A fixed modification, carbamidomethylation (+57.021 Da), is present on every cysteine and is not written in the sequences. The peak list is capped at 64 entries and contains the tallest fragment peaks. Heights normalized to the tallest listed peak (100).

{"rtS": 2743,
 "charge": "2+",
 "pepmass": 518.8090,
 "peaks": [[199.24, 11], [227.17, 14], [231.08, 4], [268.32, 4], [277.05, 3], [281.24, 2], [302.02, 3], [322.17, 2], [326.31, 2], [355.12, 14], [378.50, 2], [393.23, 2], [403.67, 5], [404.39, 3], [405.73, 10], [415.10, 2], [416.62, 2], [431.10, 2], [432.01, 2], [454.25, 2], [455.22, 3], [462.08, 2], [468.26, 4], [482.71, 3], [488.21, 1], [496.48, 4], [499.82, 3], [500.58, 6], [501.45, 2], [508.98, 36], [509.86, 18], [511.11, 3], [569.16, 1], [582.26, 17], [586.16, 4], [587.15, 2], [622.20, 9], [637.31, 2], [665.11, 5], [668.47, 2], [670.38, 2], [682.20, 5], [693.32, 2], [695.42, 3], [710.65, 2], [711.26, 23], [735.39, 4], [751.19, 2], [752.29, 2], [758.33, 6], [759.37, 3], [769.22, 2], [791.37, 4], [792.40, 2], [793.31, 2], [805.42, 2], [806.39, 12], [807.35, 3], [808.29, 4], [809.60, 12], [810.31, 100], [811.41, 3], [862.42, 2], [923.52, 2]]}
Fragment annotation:
| m/z | ion |
|---|---|
| 199.24 | a2 |
| 227.17 | b2 |
| 326.31 | b3 |
| 355.12 | y3 |
| 405.73 | y7^2+ |
| 455.22 | b4 |
| 468.26 | y4 |
| 582.26 | y5 |
| 682.20 | b6 |
| 693.32 | y6-18 |
| 711.26 | y6 |
| 752.29 | b7-17 |
| 810.31 | y7 |
| 811.41 | y7 isotope |
Putative peptide: LIVENLSSR[Label:13C(6)]
ID confidence: almost certain, 99%
Mods: a heavy SILAC label on R9 | Formula: C38[13C]6H79N13O15 | Monoisotopic mass: 1035.6020 Da | Error: +1.4 ppm | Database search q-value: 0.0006 | Precursor neutral mass: 1035.603 Da | Order not fixed by the main ion series: S7-R9

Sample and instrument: Material from Mus musculus was analysed. The sample: strain: TtT/GF; material: cultured cells; silac mix: vehicle (light) and TGFβ (heavy); fraction: fraction 11. For digestion, trypsin was used. Source instrument: LTQ Orbitrap. Fragments were measured at unit resolution, so match them within 0.5 m/z.